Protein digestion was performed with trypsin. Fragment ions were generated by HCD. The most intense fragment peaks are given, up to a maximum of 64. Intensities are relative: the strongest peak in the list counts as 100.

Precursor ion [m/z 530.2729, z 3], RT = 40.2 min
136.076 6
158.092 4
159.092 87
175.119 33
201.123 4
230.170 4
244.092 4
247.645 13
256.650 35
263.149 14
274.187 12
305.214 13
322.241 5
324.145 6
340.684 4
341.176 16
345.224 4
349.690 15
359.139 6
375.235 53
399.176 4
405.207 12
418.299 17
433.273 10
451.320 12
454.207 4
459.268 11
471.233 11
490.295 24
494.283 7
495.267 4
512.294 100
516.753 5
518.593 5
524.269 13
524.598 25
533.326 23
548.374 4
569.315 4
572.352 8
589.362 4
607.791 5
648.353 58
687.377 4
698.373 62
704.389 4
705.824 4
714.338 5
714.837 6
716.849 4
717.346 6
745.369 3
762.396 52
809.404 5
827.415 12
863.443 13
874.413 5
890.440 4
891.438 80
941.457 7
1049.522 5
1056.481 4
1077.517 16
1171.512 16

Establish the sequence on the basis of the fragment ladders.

With m/z 530.2729 and charge 3+, the precursor has a neutral mass of 1587.797 Da.

y-ion ladder, read starting at the C-terminus, from H2O plus a proton (19.018):
y1 175.119: +156.101 = R
y2 274.187: +99.068 = V
y3 375.235: +101.048 = T
y4 512.294: +137.059 = H
y5 698.373: +186.079 = W
y6 827.415: +129.042 = E
y7 941.457: +114.042 = N
y8 1056.481: +115.024 = D
y9 1171.512: +115.031 = perhaps D
What remains between the final y ion and the whole peptide (MH+)? 417.29 = L/I with the terminal +304.21

For the b series, read from the N-terminus and start from a proton (1.007):
b1 418.299: +417.292 = L/I with the terminal +304.21
b2 533.326: +115.027 = perhaps D
b3 648.353: +115.027 = D
b4 762.396: +114.043 = N
b5 891.438: +129.042 = E
b6 1077.517: +186.079 = W

These steps get as far as [TMTpro]-L[gap 115.027]DNEWHTVR, leaving the gaps open. I and L are not distinguished.

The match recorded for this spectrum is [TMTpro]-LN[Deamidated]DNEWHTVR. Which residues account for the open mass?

The gap of 115.027 is N[Deamidated], calculated 115.027.
Calculated mass 1587.797 Da; observed 1587.797 Da.

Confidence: 99%
Annotation: 158.092 -> y1-NH3 | 159.092 -> imm(W) | 175.119 -> y1 | 201.123 -> int. TV | 244.092 -> int. NE | 247.645 -> y4-H2O²⁺ | 256.650 -> y4²⁺ | 274.187 -> y2 | 305.214 -> cleaved tag | 324.145 -> int. WH | 340.684 -> y5-H2O²⁺ | 341.176 -> y5-NH3²⁺ | 349.690 -> y5²⁺ | 375.235 -> y3 | 405.207 -> y6-H2O²⁺ | 418.299 -> b1 | 471.233 -> y7²⁺ | 494.283 -> y4-H2O | 495.267 -> y4-NH3 | 512.294 -> y4 | 524.269 -> precursor-H2O³⁺ | 524.598 -> precursor-NH3³⁺ | 533.326 -> b2 | 607.791 -> b7²⁺ | 648.353 -> b3 | 698.373 -> y5 | 745.369 -> b4-NH3 | 762.396 -> b4 | 809.404 -> y6-H2O | 827.415 -> y6 | 863.443 -> a5 | 874.413 -> b5-NH3 | 891.438 -> b5 | 941.457 -> y7 | 1049.522 -> a6 | 1056.481 -> y8 | 1077.517 -> b6 | 1171.512 -> y9